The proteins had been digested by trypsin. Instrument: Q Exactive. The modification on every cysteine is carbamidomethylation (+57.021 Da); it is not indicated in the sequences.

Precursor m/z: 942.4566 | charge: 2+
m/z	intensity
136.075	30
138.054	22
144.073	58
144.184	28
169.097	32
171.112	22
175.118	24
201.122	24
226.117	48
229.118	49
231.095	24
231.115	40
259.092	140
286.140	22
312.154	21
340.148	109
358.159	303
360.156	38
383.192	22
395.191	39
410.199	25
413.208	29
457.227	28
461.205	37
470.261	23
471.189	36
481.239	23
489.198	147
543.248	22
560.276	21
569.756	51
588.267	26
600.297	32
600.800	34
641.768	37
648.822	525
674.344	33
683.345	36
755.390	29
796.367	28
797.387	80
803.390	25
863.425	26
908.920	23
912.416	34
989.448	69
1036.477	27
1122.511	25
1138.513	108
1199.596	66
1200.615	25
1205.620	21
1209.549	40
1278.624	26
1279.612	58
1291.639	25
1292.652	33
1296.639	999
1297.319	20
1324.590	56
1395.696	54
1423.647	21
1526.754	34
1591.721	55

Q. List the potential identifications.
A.
1. EEVMVPPIGEEGLEAER, probability 99%

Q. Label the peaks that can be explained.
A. 175.118 y1 +R, 674.344 y6, 803.390 y7 +E, 989.448 y9 +GE, 1199.596 y11 +PI, 600.297 y11^2, 1296.639 y12 +P, 648.822 y12^2, 1395.696 y13 +V, 1526.754 y14 +M, 259.092 b2 +EE, 358.159 b3 +V, 489.198 b4 +M, 588.267 b5 +V, 1278.624 y12-H2O, 1279.612 y12-NH3, 340.148 b3-H2O, 471.189 b4-H2O, 231.095 a2, 461.205 a4, 560.276 a5, 201.122 int(EV-CO), 229.118 int(EV), 231.115 int(VM), 360.156 int(EVM), 600.800 y11^2 13C
Further peaks fit a co-eluting peptide: GLDLADAVAPSPQPAVDAPEDGGPGPQER, charge 3, m/z 942.79; its peaks: 171.112 b2, 286.140 b3, 470.261 b5, 683.345 y6, 755.390 b8, 797.387 y8, 912.416 y9, 1138.513 y11, 1209.549 y12, 1423.647 y14, 1591.721 y16